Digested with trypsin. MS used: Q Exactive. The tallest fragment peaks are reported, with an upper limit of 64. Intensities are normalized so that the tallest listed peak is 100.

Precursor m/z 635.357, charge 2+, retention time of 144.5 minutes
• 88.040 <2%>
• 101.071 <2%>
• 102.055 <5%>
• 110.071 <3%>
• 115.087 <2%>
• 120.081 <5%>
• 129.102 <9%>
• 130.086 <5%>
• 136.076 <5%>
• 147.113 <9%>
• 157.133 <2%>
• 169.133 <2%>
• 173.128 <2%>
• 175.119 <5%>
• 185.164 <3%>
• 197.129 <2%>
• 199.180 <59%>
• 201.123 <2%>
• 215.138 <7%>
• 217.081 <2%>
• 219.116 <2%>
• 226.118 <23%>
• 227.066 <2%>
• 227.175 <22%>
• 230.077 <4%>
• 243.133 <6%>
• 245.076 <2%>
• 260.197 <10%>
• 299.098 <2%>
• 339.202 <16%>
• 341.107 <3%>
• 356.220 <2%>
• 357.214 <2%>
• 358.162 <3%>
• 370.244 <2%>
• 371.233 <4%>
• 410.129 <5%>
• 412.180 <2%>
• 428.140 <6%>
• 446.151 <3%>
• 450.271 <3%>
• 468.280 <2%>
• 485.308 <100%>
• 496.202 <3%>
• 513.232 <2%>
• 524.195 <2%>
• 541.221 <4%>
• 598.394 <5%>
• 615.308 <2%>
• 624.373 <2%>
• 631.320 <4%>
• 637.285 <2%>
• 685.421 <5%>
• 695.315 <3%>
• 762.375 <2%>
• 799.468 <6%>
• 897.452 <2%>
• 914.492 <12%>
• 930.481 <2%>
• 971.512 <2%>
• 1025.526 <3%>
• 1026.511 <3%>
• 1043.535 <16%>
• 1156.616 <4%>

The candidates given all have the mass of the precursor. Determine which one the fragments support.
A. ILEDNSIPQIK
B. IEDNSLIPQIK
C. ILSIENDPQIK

A

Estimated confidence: 99%
Assigned peaks: 88.040: immonium D, 101.071: immonium Q, 102.055: immonium E, 129.102: y1-H2O+, 130.086: y1-NH3+, 147.113: y1+, 173.128: int(SI-CO), 199.180: a2+, 201.123: int(SI), 215.138: int(LE-CO), 217.081: int(ED-CO), 226.118: int(PQ), 227.066: int(ED-H2O), 227.175: b2+, 230.077: int(DN), 243.133: int(LE), 245.076: int(ED), 260.197: y2+, 339.202: int(IPQ), 356.220: b3+, 358.162: int(LED), 370.244: y3-H2O+, 446.151: int(EDNS), 468.280: y4-NH3+, 485.308: y4+, 598.394: y5+, 685.421: y6+, 799.468: y7+, 914.492: y8+, 1025.526: y9-H2O+, 1026.511: y9-NH3+, 1043.535: y9+, 1156.616: y10+